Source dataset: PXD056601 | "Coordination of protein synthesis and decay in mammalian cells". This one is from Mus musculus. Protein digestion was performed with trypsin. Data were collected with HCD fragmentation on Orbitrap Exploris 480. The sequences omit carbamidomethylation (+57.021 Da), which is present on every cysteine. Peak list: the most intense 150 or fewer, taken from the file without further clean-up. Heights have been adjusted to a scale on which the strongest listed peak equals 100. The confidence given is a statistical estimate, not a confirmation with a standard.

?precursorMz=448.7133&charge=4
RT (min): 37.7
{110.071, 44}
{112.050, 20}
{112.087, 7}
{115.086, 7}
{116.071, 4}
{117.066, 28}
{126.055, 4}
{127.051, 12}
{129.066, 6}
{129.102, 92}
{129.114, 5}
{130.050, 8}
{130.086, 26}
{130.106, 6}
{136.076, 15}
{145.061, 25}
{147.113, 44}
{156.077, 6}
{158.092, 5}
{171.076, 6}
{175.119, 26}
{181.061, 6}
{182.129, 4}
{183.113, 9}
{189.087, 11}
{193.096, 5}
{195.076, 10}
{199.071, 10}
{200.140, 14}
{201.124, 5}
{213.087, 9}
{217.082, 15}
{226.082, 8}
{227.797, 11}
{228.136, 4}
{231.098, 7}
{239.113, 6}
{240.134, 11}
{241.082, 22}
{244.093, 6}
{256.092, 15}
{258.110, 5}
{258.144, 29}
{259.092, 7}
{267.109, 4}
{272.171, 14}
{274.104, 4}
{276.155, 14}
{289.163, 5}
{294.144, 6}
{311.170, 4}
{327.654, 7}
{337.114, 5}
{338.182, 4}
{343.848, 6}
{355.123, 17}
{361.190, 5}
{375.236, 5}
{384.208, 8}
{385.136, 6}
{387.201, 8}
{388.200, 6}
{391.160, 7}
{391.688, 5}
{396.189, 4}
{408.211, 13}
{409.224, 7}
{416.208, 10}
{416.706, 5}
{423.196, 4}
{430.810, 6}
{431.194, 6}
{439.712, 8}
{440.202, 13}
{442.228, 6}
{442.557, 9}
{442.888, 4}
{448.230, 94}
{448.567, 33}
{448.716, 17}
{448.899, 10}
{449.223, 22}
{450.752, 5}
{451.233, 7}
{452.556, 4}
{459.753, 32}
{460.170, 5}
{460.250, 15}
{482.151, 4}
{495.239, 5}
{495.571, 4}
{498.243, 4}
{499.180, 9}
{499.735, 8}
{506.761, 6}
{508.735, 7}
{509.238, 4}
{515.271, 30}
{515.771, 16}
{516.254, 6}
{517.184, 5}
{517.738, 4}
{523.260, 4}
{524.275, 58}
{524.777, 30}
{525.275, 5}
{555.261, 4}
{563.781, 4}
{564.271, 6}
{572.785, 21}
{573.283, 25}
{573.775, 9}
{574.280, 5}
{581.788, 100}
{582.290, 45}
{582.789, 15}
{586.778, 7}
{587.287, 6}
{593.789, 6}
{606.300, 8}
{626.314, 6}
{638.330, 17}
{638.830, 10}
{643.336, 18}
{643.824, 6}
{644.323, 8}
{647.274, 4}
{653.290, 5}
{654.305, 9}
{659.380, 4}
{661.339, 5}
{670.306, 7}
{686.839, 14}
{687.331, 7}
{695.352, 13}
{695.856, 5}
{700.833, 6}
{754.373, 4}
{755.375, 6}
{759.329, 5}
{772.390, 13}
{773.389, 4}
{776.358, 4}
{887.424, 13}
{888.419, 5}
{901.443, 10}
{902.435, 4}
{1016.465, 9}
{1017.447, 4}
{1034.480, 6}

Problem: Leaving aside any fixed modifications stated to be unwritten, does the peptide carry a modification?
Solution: Nope.

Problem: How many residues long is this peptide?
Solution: 15 residues long.

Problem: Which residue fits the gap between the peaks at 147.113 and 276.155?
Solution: The peaks are 129.042 apart, matching glutamate (E) with residue mass 129.043.

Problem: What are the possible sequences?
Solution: GSEENLDETREQKEK
P(correct): 99%

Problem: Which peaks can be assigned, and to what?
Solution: 112.09 = imm R-NH3, 117.07 = a2, 127.05 = b2-H2O, 129.10 = y1-H2O, 129.11 = imm R, 130.09 = y1-NH3, 145.06 = b2, 147.11 = y1, 189.09 = internal SE-CO, 199.07 = internal SE-H2O, 200.14 = internal NL-CO, 213.09 = internal ET-H2O, 217.08 = internal SE, 226.08 = internal EN-H2O, 228.14 = internal NL, 231.10 = internal ET, 241.08 = internal EE-H2O, 244.09 = internal EN, 256.09 = b3-H2O, 258.11 = internal EQ, 258.14 = y2-H2O, 259.09 = internal EE, 274.10 = b3, 276.16 = y2, 385.14 = b4-H2O, 387.20 = internal ETR, 448.72 = p 4+, 450.75 = y7-H2O 2+, 459.75 = y7 2+, 460.17 = internal SEEN, 499.18 = b5-H2O, 515.27 = y8-H2O 2+, 515.77 = y8-H2O 2+ isotope, 517.18 = b5, 524.28 = y8 2+, 524.78 = y8 2+ isotope, 525.28 = y8 2+ 2nd isotope, 572.79 = y9-H2O 2+, 573.28 = y9-H2O 2+ isotope, 581.79 = y9 2+, 582.29 = y9 2+ isotope, 582.79 = y9 2+ 2nd isotope, 638.33 = y10 2+, 638.83 = y10 2+ isotope, 643.34 = y5-H2O, 644.32 = y5-NH3, 686.84 = y11-NH3 2+, 695.35 = y11 2+, 695.86 = y11 2+ isotope

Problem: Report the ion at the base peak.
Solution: At m/z 581.788 the ion is y9 2+, which denotes the last 9 residues (DETREQKEK), charge 2+.

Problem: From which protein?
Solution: Alpha-adducin (Add1, Q9QYC0), residues 585 to 599.